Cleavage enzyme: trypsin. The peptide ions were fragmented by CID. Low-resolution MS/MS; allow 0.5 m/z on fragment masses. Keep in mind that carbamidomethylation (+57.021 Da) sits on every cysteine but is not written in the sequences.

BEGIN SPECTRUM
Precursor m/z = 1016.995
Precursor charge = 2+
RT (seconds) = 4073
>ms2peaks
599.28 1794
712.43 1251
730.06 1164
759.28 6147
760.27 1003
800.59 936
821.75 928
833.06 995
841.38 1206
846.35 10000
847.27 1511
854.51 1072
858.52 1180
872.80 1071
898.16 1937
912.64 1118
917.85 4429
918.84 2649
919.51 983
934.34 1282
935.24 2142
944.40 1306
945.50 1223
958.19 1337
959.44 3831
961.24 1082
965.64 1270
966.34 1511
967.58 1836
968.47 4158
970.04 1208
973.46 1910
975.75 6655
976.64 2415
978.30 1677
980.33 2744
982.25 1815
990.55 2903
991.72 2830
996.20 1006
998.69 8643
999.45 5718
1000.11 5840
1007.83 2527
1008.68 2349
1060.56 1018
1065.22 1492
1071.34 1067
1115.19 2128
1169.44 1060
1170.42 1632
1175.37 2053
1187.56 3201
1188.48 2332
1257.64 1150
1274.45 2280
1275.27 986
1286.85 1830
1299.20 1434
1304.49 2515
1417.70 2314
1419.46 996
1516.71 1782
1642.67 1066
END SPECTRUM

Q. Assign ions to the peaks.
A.
759.28  y7
846.35  y8 +S
1175.37  y11 +DDV
1304.49  y12 +E
1417.70  y13 +L
1516.71  y14 +V
858.52  b7
973.46  b8 +D
1187.56  b10 +DV
1274.45  b11 +S
1642.67  b15
599.28  b5-NH3
712.43  b6-NH3
841.38  b7-NH3
1169.44  b10-H2O
1170.42  b10-NH3
1007.83  precursor-H2O 2+
760.27  y7 isotope
847.27  y8 isotope
1188.48  b10 isotope
1275.27  b11 isotope

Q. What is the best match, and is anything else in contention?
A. QFIQVLEDDVSPAEAESR
Confidence in the match: 99%

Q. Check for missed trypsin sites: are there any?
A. No site was missed.